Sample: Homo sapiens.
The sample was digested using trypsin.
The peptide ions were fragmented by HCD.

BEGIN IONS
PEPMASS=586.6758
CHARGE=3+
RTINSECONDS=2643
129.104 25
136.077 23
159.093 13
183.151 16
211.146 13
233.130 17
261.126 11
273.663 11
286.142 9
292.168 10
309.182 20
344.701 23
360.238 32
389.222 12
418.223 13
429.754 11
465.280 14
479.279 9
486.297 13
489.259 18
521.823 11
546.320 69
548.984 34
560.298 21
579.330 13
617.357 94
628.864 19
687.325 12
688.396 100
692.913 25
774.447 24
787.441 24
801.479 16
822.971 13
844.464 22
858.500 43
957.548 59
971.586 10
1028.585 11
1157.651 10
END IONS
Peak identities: 360.238 is y(3) +GRK; 546.320 is y(4) +W; 273.663 is y(4)^2; 617.357 is y(5) +A; 309.182 is y(5)^2; 688.396 is y(6) +A; 344.701 is y(6)^2; 801.479 is y(7) +L; 858.500 is y(8) +G; 429.754 is y(8)^2; 971.586 is y(9) +I; 486.297 is y(9)^2; 1157.651 is y(11) +AD; 579.330 is y(11)^2; 628.864 is y(12)^2 +V; 692.913 is y(13)^2 +K; 774.447 is y(14)^2 +Y; 822.971 is y(15)^2 +P; 548.984 is y(15)^3; 211.146 is b(2) +LP; 787.441 is b(7); 957.548 is b(9) +IG; 479.279 is b(9)^2; 129.104 is y(1)-H2O; 183.151 is a(2); 233.130 is int. PY-CO; 261.126 is int. PY; 286.142 is int. VAD; 292.168 is int. YK; 389.222 is int. PYK; 136.077 is Y immonium; 159.093 is W immonium
Best match: LPYKVADIGLAAWGRK
Posterior probability: 99%
Other contenders: none
Modifications: none
Formula: C83H132N22O20
Theoretical neutral mass: 1756.9988 Da
Matched intensity: 87%
Bond coverage: 12 of 15
Taxon: Homo sapiens
Residues the ladder does not order: A6-D7, G14-K16